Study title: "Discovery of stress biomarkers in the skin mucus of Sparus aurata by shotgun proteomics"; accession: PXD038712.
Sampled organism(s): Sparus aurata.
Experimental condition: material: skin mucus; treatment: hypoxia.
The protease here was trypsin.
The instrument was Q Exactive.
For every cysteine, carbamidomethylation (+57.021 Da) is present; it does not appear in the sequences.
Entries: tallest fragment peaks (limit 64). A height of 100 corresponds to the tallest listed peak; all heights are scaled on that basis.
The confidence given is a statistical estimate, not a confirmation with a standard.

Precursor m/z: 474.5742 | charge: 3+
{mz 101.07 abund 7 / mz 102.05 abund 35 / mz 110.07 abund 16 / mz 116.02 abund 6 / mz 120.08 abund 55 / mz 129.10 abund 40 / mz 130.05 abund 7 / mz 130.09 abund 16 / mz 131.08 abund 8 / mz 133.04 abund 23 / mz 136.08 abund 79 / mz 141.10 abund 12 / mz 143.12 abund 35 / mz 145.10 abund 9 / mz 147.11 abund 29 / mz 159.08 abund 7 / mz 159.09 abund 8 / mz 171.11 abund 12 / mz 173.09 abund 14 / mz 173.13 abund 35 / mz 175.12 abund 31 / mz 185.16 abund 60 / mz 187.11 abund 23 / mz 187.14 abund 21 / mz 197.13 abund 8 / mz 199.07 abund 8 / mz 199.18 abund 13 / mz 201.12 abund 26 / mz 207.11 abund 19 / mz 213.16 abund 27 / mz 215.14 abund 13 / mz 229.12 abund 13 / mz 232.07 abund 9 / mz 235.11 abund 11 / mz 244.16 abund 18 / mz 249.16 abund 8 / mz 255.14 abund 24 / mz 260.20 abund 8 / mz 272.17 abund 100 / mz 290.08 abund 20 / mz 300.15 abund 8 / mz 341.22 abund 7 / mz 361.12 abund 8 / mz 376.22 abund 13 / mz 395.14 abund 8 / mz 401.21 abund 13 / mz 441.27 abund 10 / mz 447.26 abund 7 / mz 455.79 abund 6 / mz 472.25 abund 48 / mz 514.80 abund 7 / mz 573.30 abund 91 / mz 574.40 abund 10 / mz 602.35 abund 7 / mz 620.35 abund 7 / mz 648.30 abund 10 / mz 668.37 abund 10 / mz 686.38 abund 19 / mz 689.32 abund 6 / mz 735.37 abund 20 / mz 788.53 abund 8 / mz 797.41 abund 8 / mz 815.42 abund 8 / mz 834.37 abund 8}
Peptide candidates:
- VLYACELTAEPR (99%)
Modified residues: only the fixed ones
Monoisotopic mass: 1420.7021 Da
Precursor error: -0.9 ppm
Matched intensity: 58%
Bond coverage: 10 of 11
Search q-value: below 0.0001
Neutral mass: 1420.701 Da
Residues the ladder does not order: V1-L2
Peak annotations: 175.12 = y1 +R; 272.17 = y2 +P; 401.21 = y3 +E; 472.25 = y4 +A; 573.30 = y5 +T; 686.38 = y6 +L; 815.42 = y7 +E; 213.16 = b2 +VL; 376.22 = b3 +Y; 447.26 = b4 +A; 255.14 = y2-NH3; 668.37 = y6-H2O; 797.41 = y7-H2O; 185.16 = a2; 145.10 = int(TA-CO); 173.09 = int(TA); 187.14 = int(LT-CO); 197.13 = int(LT-H2O); 207.11 = int(YA-CO); 215.14 = int(LT); 232.07 = int(AC); 235.11 = int(YA); 290.08 = int(CE); 361.12 = int(ACE); 395.14 = int(YAC); 102.05 = imm. E; 133.04 = imm. C(cam); 136.08 = imm. Y